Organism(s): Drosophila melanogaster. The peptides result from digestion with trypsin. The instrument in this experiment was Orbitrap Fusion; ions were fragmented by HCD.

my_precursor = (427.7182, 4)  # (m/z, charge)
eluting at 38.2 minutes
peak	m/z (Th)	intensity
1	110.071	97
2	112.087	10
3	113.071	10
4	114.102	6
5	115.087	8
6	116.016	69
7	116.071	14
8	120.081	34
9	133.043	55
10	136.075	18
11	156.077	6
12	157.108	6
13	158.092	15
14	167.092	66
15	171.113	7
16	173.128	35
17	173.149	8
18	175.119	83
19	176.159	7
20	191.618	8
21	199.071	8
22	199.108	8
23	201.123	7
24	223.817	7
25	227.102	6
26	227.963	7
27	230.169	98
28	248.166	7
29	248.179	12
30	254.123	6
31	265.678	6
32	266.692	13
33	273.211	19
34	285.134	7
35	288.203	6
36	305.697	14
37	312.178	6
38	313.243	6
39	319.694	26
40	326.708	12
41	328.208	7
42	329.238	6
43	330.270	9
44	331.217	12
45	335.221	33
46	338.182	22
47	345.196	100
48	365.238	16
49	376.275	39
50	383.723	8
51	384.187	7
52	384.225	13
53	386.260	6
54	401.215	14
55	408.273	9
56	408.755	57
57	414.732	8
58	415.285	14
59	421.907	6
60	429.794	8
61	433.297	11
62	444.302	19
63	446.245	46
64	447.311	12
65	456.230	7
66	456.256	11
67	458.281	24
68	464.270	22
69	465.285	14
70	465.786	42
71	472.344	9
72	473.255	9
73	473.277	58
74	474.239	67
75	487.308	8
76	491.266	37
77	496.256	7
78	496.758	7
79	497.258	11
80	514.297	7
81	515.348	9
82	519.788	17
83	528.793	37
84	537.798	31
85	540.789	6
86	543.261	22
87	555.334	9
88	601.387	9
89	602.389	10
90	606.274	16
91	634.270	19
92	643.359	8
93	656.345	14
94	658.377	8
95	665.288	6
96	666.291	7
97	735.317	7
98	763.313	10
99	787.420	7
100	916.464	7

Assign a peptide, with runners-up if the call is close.
#1 [+229.1629]-DEC[+57.0215]EEFHK[+229.1629]R, 0.99

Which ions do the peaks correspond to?
y1 = 175.119, y2^2+ = 266.692, y3^2+ = 335.221, y3^3+ = 223.817, y4^2+ = 408.755, y5^2+ = 473.277, y6^2+ = 537.798, b1 = 345.196, b2 = 474.239, b3 = 634.270, b4 = 763.313, y1-18 = 157.108, y1-17 = 158.092, y2-17 = 515.348, y3-17^2+ = 326.708, y5-18^2+ = 464.270, y6-18^2+ = 528.793, b2-18 = 456.230, a2 = 446.245, a3 = 606.274, a4 = 735.317, internal FH = 285.134, imm H = 110.071, imm R-17 = 112.087, imm F = 120.081, imm C(cam) = 133.043, whole tag = 230.169